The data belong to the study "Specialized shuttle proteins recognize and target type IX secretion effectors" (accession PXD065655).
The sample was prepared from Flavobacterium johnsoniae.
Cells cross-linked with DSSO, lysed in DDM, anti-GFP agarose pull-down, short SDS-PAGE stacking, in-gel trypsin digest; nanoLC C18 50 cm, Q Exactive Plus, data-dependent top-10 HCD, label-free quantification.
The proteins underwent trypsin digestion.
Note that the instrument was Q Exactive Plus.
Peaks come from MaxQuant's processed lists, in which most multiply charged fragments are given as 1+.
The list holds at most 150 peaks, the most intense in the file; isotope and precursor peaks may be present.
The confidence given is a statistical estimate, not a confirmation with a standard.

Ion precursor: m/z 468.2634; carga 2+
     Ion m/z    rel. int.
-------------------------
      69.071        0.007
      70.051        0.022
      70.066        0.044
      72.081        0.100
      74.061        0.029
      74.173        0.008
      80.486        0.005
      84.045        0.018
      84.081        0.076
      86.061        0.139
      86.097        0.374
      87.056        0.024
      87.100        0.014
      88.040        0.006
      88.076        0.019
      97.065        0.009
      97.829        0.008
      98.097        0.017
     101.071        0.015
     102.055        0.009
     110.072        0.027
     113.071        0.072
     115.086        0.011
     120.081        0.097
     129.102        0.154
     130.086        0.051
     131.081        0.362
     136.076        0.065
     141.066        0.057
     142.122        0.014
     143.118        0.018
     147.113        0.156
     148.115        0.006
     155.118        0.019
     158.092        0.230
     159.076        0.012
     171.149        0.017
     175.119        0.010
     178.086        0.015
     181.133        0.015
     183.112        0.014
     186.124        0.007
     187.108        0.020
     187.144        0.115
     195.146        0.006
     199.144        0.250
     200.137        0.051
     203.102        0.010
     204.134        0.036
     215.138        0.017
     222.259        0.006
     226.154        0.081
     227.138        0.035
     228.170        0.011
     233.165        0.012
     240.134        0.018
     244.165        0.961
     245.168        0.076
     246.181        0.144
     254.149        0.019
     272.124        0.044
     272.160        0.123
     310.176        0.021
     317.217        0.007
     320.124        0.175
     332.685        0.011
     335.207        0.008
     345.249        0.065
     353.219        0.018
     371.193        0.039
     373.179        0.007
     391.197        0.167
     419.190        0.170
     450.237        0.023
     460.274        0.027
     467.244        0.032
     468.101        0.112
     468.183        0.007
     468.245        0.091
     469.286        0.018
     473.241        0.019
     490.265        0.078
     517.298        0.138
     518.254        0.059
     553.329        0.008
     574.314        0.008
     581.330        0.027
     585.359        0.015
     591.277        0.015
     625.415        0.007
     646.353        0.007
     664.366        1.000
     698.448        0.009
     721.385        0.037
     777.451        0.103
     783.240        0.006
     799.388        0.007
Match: TGLFALGEK
Conf.: near certain, 98%
Mods: none
Formula: C43H70N10O13
Precursor error: -0.1 ppm
From protein: Glycoside hydrolase (BKM63_20770, A0A1J7BMZ1)
Precursor neutral mass: 934.512 Da
Identified fragments:
y_1: 147.11
y_5: 517.30
y_6: 664.37
y_6^2: 332.69
y_7: 777.45
b_2: 159.08
b_3: 272.16
b_5: 490.27
y_1-H2O: 129.10
y_1-NH3: 130.09
y_6-H2O: 646.35
b_2-H2O: 141.07
b_3-H2O: 254.15
a_1: 74.06
a_2: 131.08
a_3: 244.17
ALGE internal: 371.19
imm E-H2O: 84.05
imm K-NH3: 84.08
imm L/I: 86.10
imm E: 102.06
imm F: 120.08
imm L/I M+1: 87.10
y_1 M+1: 148.12
a_3 M+1: 245.17